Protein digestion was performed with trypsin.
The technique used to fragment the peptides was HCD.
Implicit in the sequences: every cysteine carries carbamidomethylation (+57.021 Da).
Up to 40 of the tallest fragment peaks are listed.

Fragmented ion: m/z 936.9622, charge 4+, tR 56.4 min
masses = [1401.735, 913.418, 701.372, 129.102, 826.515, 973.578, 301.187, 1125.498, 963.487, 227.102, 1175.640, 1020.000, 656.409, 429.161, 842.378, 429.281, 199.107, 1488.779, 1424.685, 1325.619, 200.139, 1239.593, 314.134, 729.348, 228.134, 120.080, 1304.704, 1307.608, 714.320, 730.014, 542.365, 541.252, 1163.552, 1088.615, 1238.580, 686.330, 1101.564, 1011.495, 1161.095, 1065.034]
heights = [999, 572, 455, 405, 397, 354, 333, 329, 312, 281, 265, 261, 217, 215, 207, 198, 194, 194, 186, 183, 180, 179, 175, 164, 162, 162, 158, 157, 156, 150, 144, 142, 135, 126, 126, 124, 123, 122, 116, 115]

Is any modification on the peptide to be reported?
Yep: oxidation on M22.

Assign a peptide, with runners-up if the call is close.
GSEVGFHGAAPDISVKGPAFNM(ox)ASPESDFGINLKGPK
How sure: 0.99
Lower-ranked matches: none found

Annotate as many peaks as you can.
301.187 → y3
429.281 → y4
542.365 → y5
656.409 → y6
826.515 → y8
973.578 → y9
1088.615 → y10
1175.640 → y11
1401.735 → y13
701.372 → y13++
1488.779 → y14
1161.095 → y22++
714.320 → b7
842.378 → b9
913.418 → b10
1125.498 → b12
1238.580 → b13
1325.619 → b14
1424.685 → b15
1020.000 → b21++
729.348 → b22+++
129.102 → y1-H2O
1307.608 → b14-H2O
1011.495 → b21-NH3++
1163.552 → b24-H2O++
686.330 → a7
199.107 → internal-PE-CO
200.139 → internal-IN-CO
227.102 → internal-PE
228.134 → internal-IN
314.134 → internal-SPE
429.161 → internal-PESD
120.080 → imm. F
1239.593 → b13 iso1

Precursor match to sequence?
The calculated m/z is 936.9636, so the error is -1.5 ppm.